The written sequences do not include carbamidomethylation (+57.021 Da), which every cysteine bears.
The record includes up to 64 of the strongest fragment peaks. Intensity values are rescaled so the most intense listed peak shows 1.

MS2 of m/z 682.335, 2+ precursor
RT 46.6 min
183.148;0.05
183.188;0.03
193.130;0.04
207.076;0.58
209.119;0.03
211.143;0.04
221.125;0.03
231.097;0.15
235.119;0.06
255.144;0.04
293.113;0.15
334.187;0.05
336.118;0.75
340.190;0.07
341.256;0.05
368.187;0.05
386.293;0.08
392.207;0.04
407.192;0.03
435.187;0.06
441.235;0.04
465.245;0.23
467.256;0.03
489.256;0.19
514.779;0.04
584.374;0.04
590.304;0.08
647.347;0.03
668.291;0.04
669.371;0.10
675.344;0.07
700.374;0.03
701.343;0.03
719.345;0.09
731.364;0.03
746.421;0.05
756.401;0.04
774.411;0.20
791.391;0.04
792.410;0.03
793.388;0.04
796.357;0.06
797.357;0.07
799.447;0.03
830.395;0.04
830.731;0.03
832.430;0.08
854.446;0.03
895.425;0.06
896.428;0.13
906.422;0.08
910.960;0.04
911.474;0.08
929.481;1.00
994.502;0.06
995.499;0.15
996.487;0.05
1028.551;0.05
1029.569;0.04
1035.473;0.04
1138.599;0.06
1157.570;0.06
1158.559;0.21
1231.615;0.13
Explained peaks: [(255.14, "y2 +VH"), (392.21, "y3 +H"), (489.26, "y4 +P"), (590.30, "y5 +T"), (719.35, "y6 +E"), (832.43, "y7 +L"), (929.48, "y8 +P"), (465.25, "y8++"), (1028.55, "y9 +V"), (514.78, "y9++"), (207.08, "b1 +[+43.0058]-Y"), (336.12, "b2 +E"), (435.19, "b3 +V"), (911.47, "y8-H2O"), (407.19, "a3"), (183.15, "internal PL-CO"), (211.14, "internal PL"), (231.10, "internal ET"), (235.12, "internal PH"), (334.19, "internal PHV"), (441.24, "internal PLET"), (675.34, "internal PLETPH")]
Candidates, best first:
  [+43.0058]-YEVPLETPHVH | 0.99
Modified residues: carbamylation on the N-terminus | Explained intensity: 59% | From protein: Lysosomal alpha-glucosidase (GAA, P10253) | Residues: 191-201 | Taxon: Homo sapiens | Precursor neutral mass: 1362.655 Da

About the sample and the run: The sample is from Homo sapiens. The study examines how HER2-positive BT-474 breast cancer cells respond to the kinase inhibitor lapatinib and how kinome reprogramming and signalling rewiring arise in an established lapatinib-resistant cell line model. Proteome, kinome and phosphoproteome were profiled by mass spectrometry in three biological replicates. Conditions of this sample: strain: BT-474; material: cultured breast cancer cells; extract: full proteome, hydrophilic strong anion exchange fractionation; fraction: 20. The technique used to fragment the peptides was HCD.